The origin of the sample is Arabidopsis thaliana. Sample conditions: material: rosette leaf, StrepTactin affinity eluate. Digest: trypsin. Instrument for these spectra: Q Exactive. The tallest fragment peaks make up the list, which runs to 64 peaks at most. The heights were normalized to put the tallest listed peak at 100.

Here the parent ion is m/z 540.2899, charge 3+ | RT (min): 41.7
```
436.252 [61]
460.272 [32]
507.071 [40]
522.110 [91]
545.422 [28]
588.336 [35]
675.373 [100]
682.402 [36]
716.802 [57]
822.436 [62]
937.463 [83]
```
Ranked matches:
1. GPPALVFDFSQLEAK, probability 0.90
Formula: C76H115N17O22 | Monoisotopic mass: 1617.8403 Da | Error: +4.7 ppm | Matched intensity: 65% | Precursor neutral mass: 1617.848 Da
Peak annotations: y6 (675.373), y8 (937.463), y7 (822.436), b5 (436.252), b7 (682.402), y5 (588.336), y4 (460.272)